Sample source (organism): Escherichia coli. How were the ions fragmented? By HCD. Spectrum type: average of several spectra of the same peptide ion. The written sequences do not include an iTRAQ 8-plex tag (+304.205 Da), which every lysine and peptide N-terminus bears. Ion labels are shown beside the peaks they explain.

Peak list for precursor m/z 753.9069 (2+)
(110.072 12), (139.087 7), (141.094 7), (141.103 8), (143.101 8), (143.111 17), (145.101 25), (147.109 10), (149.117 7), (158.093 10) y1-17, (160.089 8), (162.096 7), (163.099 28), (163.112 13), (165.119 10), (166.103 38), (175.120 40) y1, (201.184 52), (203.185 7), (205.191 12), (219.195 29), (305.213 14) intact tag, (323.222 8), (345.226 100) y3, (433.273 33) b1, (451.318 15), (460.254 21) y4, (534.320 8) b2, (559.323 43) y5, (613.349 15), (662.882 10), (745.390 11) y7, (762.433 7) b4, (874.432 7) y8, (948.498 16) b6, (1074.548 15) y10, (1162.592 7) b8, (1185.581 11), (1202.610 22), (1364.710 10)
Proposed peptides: {"QTVEADVN(deam)GLR": 0.99}
PTMs: deamidation on N8
Formula: C56[13C]7H107N18[15N]O23
Monoisotopic mass: 1505.7992 Da
Matched intensity: 46%
Backbone bonds with an ion: 8 of 10
Order taken from the database: A5-D6, G9-L10